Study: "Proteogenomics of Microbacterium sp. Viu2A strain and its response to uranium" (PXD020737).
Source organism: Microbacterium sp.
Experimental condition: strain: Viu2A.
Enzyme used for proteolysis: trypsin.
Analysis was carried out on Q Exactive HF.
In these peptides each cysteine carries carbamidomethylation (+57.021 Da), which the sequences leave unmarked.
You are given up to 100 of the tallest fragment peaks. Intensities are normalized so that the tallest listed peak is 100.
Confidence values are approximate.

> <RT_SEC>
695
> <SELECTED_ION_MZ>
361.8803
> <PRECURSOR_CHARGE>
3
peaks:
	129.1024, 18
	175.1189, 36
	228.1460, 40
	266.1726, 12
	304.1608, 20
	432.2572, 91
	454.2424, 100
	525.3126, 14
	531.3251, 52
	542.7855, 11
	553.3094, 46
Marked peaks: 175.1189 (y1); 304.1608 (y2); 432.2572 (y3); 531.3251 (y4); 228.1460 (b2); 454.2424 (b4); 553.3094 (b5); 525.3126 (a5)
Shortlist:
1. RAPEVVKER 99%
Elemental formula: C46H82N16O14
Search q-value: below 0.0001
Order not fixed by the main ion series: R1-A2, P3-E4